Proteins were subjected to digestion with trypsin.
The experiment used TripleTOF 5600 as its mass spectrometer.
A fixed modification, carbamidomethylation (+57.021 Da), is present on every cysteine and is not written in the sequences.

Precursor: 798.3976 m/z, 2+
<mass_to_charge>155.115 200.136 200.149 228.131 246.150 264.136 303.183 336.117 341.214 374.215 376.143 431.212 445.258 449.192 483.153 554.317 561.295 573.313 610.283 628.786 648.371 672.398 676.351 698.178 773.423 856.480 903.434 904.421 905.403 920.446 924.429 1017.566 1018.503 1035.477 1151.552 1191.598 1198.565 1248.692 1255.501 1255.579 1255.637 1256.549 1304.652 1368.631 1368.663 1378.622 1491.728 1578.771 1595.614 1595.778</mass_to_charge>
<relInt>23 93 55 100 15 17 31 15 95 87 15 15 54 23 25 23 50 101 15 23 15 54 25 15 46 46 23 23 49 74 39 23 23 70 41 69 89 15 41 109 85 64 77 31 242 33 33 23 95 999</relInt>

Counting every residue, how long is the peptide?
It has 14 residues.

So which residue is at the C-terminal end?
Arginine [R].

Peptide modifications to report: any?
Yes, it has oxidation on M7.

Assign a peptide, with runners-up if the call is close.
1. NIIGYDM(+15.99)TVQAAQR, 99%

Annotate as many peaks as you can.
200.14 a2+; 228.13 b2+; 303.18 y2+; 336.12 int(GYD); 341.21 b3+; 374.22 y3+; 445.26 y4+; 483.15 int(GYDM(+15.99)); 561.30 b5+; 573.31 y5+; 672.40 y6+; 676.35 b6+; 773.42 y7+; 903.43 y8-NH3+; 920.45 y8+; 924.43 b8+; 1018.50 y9-NH3+; 1035.48 y9+; 1151.55 b10+; 1198.57 y10+; 1255.58 y11+; 1304.65 y12-CH4SO+; 1368.66 y12+; 1595.78 precursor+

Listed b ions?
b2, b3, b5, b6, b8 and b10.

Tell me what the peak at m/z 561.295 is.
m/z: 561.295 | Ion: b5+ | Description: the first 5 residues (NIIGY), charge 1+

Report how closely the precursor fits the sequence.
The calculated value is m/z 798.3959, and the resulting error is +2.1 ppm.

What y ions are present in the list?
y2, y3, y4, y5, y6, y7, y8, y9, y10, y11 and y12.